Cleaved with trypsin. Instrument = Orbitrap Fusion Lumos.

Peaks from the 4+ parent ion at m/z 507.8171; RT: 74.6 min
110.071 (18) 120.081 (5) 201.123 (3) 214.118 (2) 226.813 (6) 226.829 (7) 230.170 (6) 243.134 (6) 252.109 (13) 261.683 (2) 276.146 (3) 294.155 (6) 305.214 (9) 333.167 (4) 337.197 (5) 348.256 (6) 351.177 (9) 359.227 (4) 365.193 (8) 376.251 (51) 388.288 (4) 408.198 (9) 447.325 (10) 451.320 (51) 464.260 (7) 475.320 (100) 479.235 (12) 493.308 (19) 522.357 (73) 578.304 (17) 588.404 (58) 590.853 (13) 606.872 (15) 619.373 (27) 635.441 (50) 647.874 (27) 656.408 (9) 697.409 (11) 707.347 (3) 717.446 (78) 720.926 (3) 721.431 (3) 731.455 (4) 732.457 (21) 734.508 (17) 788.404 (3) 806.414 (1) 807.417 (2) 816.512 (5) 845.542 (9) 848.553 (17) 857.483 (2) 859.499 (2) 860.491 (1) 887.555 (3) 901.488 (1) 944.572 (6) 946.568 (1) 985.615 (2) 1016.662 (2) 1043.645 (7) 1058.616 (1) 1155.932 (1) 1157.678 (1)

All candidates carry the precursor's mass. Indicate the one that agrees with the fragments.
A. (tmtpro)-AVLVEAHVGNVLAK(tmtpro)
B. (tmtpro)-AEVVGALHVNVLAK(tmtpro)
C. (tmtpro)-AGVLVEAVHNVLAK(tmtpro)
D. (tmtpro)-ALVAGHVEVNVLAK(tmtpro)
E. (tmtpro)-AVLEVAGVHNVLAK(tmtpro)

E, that is, (tmtpro)-AVLEVAGVHNVLAK(tmtpro). Matching b and y ions: 16 for A, 11 for B, 14 for C, 12 for D and 22 for E.

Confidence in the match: 0.99
Marked peaks: 110.071 = imm. H; 214.118 = internal-NV; 243.134 = internal-LE; 252.109 = internal-HN; 261.683 = y2^2; 294.155 = internal-GVH; 305.214 = intact tag; 348.256 = a1; 351.177 = internal-VHN; 365.193 = internal-AGVH; 376.251 = b1; 408.198 = internal-GVHN; 447.325 = a2; 451.320 = y1; 464.260 = internal-HNVL; 475.320 = b2; 493.308 = y6^2; 522.357 = y2; 588.404 = b3; 590.853 = b9^2; 606.872 = y9^2; 635.441 = y3; 647.874 = b10^2; 656.408 = y10^2; 697.409 = b11^2; 717.446 = b4; 720.926 = y11^2; 721.431 = y11^2 13C; 734.508 = y4; 816.512 = b5; 848.553 = y5; 887.555 = b6; 944.572 = b7; 985.615 = y6; 1043.645 = b8